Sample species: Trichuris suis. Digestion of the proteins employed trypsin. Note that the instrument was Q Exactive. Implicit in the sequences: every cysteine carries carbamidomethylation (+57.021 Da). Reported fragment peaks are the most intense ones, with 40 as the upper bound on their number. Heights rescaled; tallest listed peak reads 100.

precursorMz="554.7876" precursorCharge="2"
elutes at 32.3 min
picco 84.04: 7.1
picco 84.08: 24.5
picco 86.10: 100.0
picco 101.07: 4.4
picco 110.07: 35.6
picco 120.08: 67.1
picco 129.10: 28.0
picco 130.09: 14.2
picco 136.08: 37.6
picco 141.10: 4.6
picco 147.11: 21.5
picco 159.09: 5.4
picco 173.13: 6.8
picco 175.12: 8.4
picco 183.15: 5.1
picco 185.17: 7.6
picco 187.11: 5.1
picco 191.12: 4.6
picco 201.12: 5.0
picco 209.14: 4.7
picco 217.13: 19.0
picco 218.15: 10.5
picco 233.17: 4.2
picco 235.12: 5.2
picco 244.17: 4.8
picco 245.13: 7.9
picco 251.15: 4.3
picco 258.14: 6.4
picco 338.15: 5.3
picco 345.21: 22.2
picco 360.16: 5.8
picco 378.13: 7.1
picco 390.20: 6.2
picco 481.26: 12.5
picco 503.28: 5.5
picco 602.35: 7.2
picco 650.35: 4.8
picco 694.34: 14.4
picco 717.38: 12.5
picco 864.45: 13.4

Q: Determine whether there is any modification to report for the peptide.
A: Negative.

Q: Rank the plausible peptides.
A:
- FPFDSGLPTK [firm, 99%]

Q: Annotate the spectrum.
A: 84.08 = imm(K-NH3) | 86.10 = imm(L/I) | 120.08 = imm(F) | 129.10 = y1-H2O | 130.09 = y1-NH3 | 147.11 = y1 | 217.13 = a2 | 245.13 = b2 | 258.14 = int. SGL | 345.21 = y3 | 360.16 = int. PFD | 481.26 = y9^2 | 602.35 = y6 | 717.38 = y7 | 864.45 = y8

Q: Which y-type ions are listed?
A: y1, y3, y6, y7, y8 and y9.

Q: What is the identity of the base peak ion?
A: For m/z 86.10, the assignment is imm(L/I): the immonium ion of leucine or isoleucine.